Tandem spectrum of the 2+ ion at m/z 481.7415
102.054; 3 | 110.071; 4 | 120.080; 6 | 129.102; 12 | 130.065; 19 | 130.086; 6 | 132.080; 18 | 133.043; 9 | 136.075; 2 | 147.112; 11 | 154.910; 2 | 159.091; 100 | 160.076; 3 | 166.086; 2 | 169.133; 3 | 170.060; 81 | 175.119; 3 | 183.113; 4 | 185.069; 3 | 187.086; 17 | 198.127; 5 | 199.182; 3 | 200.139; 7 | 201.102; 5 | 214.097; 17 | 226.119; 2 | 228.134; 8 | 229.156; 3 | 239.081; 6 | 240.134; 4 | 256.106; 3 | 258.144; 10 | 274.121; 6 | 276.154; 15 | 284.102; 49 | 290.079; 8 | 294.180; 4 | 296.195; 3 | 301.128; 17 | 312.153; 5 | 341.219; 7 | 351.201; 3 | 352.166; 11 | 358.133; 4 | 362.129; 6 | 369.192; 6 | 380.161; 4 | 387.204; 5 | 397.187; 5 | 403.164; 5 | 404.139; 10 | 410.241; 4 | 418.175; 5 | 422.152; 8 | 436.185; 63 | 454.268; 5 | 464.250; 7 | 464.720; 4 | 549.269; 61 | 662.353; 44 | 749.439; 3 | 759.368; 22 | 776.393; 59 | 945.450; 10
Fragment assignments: 159.091 = W immonium | 436.185 = y3 | 549.269 = y4 | 776.393 = y6 | 284.102 = b2-NH3 | 662.353 = y5 | 759.368 = y6-NH3 | 301.128 = b2 | 276.154 = y2 | 129.102 = y1-H2O | 147.112 = y1 | 258.144 = y2-H2O | 133.043 = C(cam) immonium | 228.134 = internal-NI | 290.079 = internal-C(+57.02)E | 200.139 = internal-NI-CO | 341.219 = internal-NIL | 274.121 = internal-LC(+57.02) | 130.086 = y1-NH3 | 418.175 = y3-H2O | 403.164 = internal-LC(+57.02)E | 397.187 = b3-NH3 | 387.204 = internal-ILC(+57.02) | 102.054 = E immonium
Match: WNILC(+57.02)EK
Confidence: 99%
Modifications: carbamidomethylation on C5
Chemical formula: C43H67N11O12S
Theoretical neutral mass: 961.4691 Da
Mass error: -0.7 ppm
Share of listed intensity explained: 63%
Cleavages seen: 6 of 6

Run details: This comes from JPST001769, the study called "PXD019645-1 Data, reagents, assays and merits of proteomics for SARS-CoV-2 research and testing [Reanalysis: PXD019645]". The digesting enzyme was trypsin. The data come from Orbitrap Fusion Lumos.